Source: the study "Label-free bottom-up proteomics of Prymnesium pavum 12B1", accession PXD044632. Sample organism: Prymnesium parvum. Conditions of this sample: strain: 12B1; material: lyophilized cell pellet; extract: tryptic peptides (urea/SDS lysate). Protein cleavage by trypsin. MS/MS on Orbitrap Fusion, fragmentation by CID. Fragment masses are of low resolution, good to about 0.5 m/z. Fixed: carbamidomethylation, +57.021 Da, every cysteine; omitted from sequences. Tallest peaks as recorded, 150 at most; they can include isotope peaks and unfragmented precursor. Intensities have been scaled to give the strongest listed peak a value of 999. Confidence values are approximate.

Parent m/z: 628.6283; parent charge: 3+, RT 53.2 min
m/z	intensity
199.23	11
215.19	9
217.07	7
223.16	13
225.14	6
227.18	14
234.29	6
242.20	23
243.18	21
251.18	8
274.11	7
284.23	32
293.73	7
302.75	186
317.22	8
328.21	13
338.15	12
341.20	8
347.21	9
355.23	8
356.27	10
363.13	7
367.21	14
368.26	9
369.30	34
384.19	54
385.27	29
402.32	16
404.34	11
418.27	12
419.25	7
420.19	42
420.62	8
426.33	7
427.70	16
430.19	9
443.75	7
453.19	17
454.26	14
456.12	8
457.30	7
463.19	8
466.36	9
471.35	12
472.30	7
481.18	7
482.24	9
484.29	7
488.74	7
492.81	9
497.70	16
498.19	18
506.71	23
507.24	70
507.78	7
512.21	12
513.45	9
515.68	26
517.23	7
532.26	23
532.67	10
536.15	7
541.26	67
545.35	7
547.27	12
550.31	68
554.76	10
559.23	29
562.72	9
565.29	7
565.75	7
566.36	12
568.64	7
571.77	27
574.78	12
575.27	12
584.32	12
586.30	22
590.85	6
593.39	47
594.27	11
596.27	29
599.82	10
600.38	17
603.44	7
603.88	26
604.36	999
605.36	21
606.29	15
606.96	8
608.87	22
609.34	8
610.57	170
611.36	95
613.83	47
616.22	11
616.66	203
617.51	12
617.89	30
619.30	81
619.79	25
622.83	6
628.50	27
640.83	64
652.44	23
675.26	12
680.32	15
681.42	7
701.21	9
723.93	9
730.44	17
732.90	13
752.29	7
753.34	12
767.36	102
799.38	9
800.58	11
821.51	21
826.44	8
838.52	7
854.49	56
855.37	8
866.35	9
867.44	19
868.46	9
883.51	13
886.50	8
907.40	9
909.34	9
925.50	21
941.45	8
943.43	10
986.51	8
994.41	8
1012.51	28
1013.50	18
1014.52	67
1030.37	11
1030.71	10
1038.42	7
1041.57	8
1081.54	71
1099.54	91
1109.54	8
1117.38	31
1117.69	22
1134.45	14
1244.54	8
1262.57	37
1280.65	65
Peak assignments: 302.75 = y6++; 384.19 = y7++; 420.19 = y4; 507.24 = y5; 515.68 = b10++; 541.26 = b5; 550.31 = b11-H2O++; 559.23 = b11++; 586.30 = y6-H2O; 604.36 = y6; 605.36 = y6 isotope; 640.83 = b12++; 652.44 = b6-H2O; 767.36 = y7; 821.51 = y16++; 854.49 = y8; 855.37 = y8 isotope; 925.50 = b9-H2O; 1012.51 = b10-H2O; 1013.50 = b10-H2O isotope; 1099.54 = b11-H2O; 1117.38 = b11; 1262.57 = b12-H2O; 1280.65 = b12
Peptide: ELLKGETDGSSYPSGGMR
Chance of being right: 99%
Modified residues: none
Theoretical neutral mass: 1882.8731 Da
Intensity explained: 50%
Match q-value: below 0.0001
Residues whose order the peaks leave open: E1-L2, L3-G5, E6-S10, G15-R18